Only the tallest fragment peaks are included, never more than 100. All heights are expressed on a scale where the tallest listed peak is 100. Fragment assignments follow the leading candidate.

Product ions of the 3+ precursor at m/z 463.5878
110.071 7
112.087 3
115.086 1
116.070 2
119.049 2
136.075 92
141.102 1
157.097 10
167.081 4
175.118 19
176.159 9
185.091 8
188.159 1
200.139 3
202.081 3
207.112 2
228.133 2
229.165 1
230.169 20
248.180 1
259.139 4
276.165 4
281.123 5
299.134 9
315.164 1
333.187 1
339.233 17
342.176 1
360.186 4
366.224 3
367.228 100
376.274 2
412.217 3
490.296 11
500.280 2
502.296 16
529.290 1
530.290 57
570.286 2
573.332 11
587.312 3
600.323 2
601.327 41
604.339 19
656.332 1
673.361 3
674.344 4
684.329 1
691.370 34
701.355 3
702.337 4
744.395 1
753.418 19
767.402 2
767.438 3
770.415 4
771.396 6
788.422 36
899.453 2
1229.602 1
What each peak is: [(110.071, "immonium H"), (112.087, "immonium R-NH3"), (136.075, "immonium Y"), (157.097, "internal PS-CO"), (167.081, "internal PS-H2O"), (175.118, "y1"), (185.091, "internal PS"), (200.139, "internal NI-CO"), (202.081, "internal SN"), (228.133, "internal NI"), (230.169, "tag ion"), (259.139, "y2-NH3"), (276.165, "y2"), (281.123, "internal PSN-H2O"), (299.134, "internal PSN"), (315.164, "internal SNI"), (339.233, "a1"), (360.186, "y3-NH3"), (367.228, "b1"), (412.217, "internal PSNI"), (490.296, "y4"), (502.296, "a2"), (530.290, "b2"), (573.332, "a3"), (587.312, "y5-NH3"), (601.327, "b3"), (604.339, "y5"), (673.361, "y6-H2O"), (674.344, "y6-NH3"), (691.370, "y6"), (767.402, "b5-H2O"), (770.415, "y7-H2O"), (771.396, "y7-NH3"), (788.422, "y7"), (899.453, "b6")]
Interpretation: [TMT6plex]-HYAPSNITTR
Reliability: very high
Other possibilities: nothing close
PTMs: a TMT 6/10/11-plex tag on the N-terminus | Calculated mass: 1387.7411 Da | Bond coverage: 8 of 9 | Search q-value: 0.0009 | Protein: DDB1- and CUL4-associated factor 1 (NEMVEDRAFT_v1g93064, A7RTY9) | Residues: 976-985 | Protein's organism: Nematostella vectensis | Observed mass: 1387.742 Da | Order taken from the database: I7-T8

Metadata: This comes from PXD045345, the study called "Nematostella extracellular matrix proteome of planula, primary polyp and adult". Organism: Nematostella vectensis. Sample conditions: material: decellularized mesoglea (extracellular matrix). Digestion protease: trypsin. Measurements were performed with Q Exactive as the instrument.